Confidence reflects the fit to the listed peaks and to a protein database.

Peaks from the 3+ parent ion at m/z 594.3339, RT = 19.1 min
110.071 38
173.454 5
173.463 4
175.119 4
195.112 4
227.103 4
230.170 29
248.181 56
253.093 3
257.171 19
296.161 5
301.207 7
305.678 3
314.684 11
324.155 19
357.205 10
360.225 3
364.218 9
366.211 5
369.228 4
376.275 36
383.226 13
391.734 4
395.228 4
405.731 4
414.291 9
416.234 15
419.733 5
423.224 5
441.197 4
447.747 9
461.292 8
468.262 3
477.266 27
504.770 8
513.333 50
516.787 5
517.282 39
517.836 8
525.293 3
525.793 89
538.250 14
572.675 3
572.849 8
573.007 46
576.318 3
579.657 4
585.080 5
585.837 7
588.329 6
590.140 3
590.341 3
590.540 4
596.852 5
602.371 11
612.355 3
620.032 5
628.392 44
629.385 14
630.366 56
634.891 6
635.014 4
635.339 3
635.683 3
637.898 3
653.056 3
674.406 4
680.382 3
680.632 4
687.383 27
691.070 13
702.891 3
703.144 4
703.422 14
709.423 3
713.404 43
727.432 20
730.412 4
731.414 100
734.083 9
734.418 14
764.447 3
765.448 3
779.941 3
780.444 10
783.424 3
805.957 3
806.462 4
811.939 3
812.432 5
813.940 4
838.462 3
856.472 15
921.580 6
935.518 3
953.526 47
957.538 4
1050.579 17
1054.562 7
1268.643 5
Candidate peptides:
1. [TMT6plex]-ADTLTPPEVDHK[TMT6plex] [firm]
Theoretical neutral mass: 1779.9773 Da
Precursor mass error: +1.5 ppm
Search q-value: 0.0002
Source protein: Septin-4 (SEPTIN4, O43236)
Organism: Homo sapiens
Residues the ladder does not order: none
Identified fragments:
731.414  b5
525.793  y7^2
630.366  b4
513.333  y2
953.526  y6
713.404  b5-H2O
517.282  b3
110.071  Imm-H
376.275  y1
230.170  tag ion
477.266  y6^2
727.432  y4
257.171  y2^2
324.155  internal-PPE
1050.579  y7
416.234  b2
856.472  y5
703.422  a5
538.250  internal-PPEVD
314.684  y3^2
602.371  a4
364.218  y4^2
301.207  b1
1054.562  b8
588.329  parent-H2O^3
419.733  y5-H2O^2
423.224  internal-PPEV
516.787  y7-H2O^2
296.161  internal-TPP
227.103  internal-PE
441.197  internal-PEVD
195.112  internal-PP
253.093  internal-DH
935.518  y6-H2O
576.318  y8^2
468.262  y6-H2O^2
838.462  y5-H2O
305.678  y3-H2O^2
709.423  y4-H2O
612.355  b4-H2O

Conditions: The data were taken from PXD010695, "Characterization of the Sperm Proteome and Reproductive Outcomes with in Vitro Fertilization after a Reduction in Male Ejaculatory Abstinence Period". Source organism: Homo sapiens. Conditions of this sample: material: sperm from semen; clinical group: normal. The protease used was trypsin. The fragmentation method was HCD, and the measurements were made on Orbitrap Fusion.